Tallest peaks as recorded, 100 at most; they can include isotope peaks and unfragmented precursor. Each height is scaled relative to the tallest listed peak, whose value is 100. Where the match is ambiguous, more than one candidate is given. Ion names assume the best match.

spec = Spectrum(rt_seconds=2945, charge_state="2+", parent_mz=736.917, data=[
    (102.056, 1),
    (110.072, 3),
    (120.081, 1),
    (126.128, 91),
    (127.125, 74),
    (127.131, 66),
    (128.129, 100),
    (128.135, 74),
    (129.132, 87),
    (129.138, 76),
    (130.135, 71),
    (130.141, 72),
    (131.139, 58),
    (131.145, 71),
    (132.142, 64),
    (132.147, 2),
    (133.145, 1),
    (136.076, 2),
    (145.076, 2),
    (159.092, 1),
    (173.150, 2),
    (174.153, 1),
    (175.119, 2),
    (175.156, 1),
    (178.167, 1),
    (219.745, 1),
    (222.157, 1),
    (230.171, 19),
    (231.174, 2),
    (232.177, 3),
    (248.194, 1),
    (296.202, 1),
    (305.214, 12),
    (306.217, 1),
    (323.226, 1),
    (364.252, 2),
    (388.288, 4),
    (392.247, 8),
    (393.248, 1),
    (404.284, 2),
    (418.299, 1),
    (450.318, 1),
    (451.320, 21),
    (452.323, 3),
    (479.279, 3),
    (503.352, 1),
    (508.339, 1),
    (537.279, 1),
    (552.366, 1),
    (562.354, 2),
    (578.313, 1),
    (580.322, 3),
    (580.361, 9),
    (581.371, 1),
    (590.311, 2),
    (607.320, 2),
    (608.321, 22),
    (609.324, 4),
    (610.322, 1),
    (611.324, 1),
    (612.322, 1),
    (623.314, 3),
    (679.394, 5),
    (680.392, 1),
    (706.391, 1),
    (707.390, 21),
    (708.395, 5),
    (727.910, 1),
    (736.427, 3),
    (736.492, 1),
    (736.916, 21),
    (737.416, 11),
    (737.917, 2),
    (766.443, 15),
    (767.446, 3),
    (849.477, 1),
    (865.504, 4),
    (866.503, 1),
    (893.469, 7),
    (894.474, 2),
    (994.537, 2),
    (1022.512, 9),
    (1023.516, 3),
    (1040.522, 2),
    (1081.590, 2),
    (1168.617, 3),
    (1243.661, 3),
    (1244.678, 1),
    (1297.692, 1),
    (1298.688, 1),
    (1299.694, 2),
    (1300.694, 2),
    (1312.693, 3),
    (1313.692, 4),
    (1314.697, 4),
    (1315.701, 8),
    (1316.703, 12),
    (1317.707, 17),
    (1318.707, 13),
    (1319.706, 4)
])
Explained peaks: 451.320 = y1 +K(+304.21), 580.361 = y2 +E, 766.443 = y3 +W, 865.504 = y4 +V, 1081.590 = y6 +SE, 392.247 = b1 +(+304.21)-S, 479.279 = b2 +S, 608.321 = b3 +E, 707.390 = b4 +V, 893.469 = b5 +W, 1022.512 = b6 +E, 562.354 = y2-H2O, 590.311 = b3-H2O, 364.252 = a1, 580.322 = a3, 679.394 = a4, 727.910 = prec-H2O^2, 736.916 = prec^2, 102.056 = imm E, 159.092 = imm W, 305.214 = intact tag, 126.128 = tag reporter, 127.125 = tag reporter, 127.131 = tag reporter, 128.129 = tag reporter, 128.135 = tag reporter, 129.132 = tag reporter, 129.138 = tag reporter, 130.135 = tag reporter, 130.141 = tag reporter, 131.139 = tag reporter, 131.145 = tag reporter, 132.142 = tag reporter, 132.147 = tag reporter, 133.145 = tag reporter, 306.217 = intact tag 13C, 393.248 = b1 13C, 452.323 = y1 13C, 609.324 = b3 13C, 680.392 = a4 13C, 708.395 = b4 13C, 737.416 = prec^2 13C, 737.917 = prec^2 13C2, 767.446 = y3 13C, 866.503 = y4 13C, 894.474 = b5 13C, 1023.516 = b6 13C
Possible identities:
- (+304.21)-SSEVWEK(+304.21) (prob. 99%)
Formula: C54[13C]14H107N11[15N]4O20
Theoretical neutral mass: 1471.8168 Da
Intensity explained: 88%
Bonds covered: 6 of 6
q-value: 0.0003
Precursor neutral mass: 1471.819 Da
Order not shown by the fragments: none

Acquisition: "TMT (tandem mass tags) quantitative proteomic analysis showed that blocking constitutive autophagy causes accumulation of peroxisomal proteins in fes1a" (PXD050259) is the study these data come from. Sample source (organism): Arabidopsis thaliana. Experimental condition: material: seedlings; medium: MS solid medium. Digested with trypsin. MS/MS on Q Exactive HF, fragmentation by HCD.